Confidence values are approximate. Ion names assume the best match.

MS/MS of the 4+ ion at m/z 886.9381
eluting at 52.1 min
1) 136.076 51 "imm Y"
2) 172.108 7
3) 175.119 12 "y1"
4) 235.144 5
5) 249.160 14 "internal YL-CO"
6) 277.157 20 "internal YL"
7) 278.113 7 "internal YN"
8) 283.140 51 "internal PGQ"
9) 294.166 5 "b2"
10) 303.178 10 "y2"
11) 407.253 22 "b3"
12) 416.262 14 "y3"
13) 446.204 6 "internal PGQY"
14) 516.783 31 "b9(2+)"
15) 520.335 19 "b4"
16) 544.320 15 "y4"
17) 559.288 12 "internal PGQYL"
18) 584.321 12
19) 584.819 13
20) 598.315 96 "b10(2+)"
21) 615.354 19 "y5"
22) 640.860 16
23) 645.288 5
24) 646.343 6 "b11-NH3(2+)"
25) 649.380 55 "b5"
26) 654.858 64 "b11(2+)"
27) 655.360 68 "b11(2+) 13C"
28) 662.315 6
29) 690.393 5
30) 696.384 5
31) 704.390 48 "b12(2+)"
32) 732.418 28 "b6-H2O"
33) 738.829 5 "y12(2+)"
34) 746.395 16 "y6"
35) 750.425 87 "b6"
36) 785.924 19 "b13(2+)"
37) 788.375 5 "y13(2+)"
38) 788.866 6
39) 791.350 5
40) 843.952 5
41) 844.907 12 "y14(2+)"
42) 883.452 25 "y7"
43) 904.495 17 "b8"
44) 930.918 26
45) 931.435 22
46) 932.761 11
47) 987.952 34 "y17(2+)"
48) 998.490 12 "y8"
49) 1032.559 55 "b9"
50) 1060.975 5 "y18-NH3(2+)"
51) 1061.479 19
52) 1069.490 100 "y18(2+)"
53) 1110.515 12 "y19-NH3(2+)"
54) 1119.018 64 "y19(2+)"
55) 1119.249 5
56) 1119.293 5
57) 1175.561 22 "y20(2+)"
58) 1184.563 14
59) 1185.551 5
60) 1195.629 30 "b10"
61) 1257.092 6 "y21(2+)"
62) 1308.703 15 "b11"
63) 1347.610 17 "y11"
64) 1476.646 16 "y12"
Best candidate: RHLLETPGQYLVYNGDLVEYDADHMAQLQR (near certain, 99%)
Elemental formula: C156H238N44O49S
Calculated monoisotopic mass: 3543.7205 Da
Mass error: +0.8 ppm
Cleavages seen: 23 of 29
From protein: Exocyst complex component 8 (EXOC8, Q8IYI6)
Organism: Homo sapiens
Neutral mass: 3543.723 Da

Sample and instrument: The specimen is from Homo sapiens. Spectra were acquired by HCD fragmentation.